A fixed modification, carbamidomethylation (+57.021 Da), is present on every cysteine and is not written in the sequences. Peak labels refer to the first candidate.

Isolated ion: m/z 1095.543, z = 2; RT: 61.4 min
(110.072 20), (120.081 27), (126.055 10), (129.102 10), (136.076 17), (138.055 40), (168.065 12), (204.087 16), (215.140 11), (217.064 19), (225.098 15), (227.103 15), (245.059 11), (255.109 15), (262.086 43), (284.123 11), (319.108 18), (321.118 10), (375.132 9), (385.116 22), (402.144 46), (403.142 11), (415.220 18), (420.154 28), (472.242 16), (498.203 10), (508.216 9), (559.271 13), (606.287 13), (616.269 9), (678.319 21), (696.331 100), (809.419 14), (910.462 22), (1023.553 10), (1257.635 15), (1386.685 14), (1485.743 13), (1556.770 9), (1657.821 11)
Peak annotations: 415.220 is y4, 472.242 is y5 +G, 559.271 is y6 +S, 696.331 is y7 +H, 809.419 is y8 +I, 910.462 is y9 +T, 1023.553 is y10 +L, 1257.635 is y12 +SF, 1386.685 is y13 +E, 1485.743 is y14 +V, 1556.770 is y15 +A, 1657.821 is y16 +T, 262.086 is b2 +M[Oxidation]N, 319.108 is b3 +G, 420.154 is b4 +T, 678.319 is y7-18, 245.059 is b2-17, 255.109 is b3-64, 402.144 is b4-18, 616.269 is b6-18, 215.140 is int. TL, 225.098 is int. HS, 227.103 is int. PE, 284.123 is int. GPE, 110.072 is Imm-H, 120.081 is Imm-F
First choice: M[Oxidation]NGTLTAVESFLTIHSGPEGL
Reliability: confident
Calculated mass: 2189.0674 Da
Explained intensity: 72%
Bonds covered: 15 of 20
Taxon: Homo sapiens
Order taken from the database: M1-N2, S10-F11, P18-L21

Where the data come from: The sample analysed here came from Homo sapiens. Experimental condition: material: ejaculated spermatozoa. The fragmentation method was HCD.